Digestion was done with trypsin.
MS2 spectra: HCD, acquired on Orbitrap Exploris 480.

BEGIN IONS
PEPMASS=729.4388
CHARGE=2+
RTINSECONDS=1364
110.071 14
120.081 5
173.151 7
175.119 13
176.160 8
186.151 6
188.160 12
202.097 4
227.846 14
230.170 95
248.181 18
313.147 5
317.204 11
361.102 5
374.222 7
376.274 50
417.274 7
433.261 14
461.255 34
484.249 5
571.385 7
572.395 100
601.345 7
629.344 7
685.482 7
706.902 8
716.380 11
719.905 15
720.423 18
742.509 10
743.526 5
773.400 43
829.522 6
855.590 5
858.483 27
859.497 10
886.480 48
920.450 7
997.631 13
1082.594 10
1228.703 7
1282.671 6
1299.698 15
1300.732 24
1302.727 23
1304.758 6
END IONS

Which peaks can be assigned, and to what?
* 376.274 = y1 +K(+229.16)
* 572.395 = y3 +PV
* 685.482 = y4 +I
* 742.509 = y5 +G
* 829.522 = y6 +S
* 997.631 = y8 +PA
* 317.204 = b1 +(+229.16)-S
* 374.222 = b2 +G
* 461.255 = b3 +S
* 629.344 = b5 +PA
* 716.380 = b6 +S
* 773.400 = b7 +G
* 886.480 = b8 +I
* 1082.594 = b10 +PV
* 433.261 = a3
* 601.345 = a5
* 858.483 = a8
* 720.423 = precursor-H2O^2
* 313.147 = internal GSPA
* 230.170 = tag ion

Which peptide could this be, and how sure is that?
  (+229.16)-SGSPASGIPVK(+229.16) - 99%

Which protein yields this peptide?
Complement C4-A (C4A, P0C0L4), residues 394 to 404 (not unique: other genes encoding it, 1).

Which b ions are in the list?
b1, b2, b3, b5, b6, b7, b8 and b10.

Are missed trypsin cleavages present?
The peptide contains none.